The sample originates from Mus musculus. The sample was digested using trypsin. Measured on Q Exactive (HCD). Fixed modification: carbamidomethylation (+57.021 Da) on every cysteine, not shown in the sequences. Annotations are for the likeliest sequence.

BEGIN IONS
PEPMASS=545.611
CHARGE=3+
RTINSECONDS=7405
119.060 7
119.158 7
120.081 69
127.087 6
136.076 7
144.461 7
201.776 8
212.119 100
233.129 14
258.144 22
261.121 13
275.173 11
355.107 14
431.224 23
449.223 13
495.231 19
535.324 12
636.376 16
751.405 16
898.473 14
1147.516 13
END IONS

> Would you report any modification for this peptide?
Modifications to report: none.

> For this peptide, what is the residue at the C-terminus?
Residue: lysine (K).

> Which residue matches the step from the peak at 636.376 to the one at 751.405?
Observed difference: 115.029. Matching residue: aspartate (D). Residue mass: 115.027.

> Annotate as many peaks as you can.
m/z 275.173: y2 +QK
m/z 535.324: y4 +FI
m/z 636.376: y5 +T
m/z 751.405: y6 +D
m/z 898.473: y7 +F
m/z 261.121: b2 +PY
m/z 495.231: b4 +SF
m/z 258.144: y2-NH3
m/z 233.129: a2
m/z 120.081: imm. F
m/z 136.076: imm. Y

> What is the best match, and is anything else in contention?
PYSFIEFDTFIQK (almost certain, 99%)

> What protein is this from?
Vesicle-trafficking protein SEC22b (Sec22b, O08547), residues 109 to 121.

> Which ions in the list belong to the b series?
b2 and b4.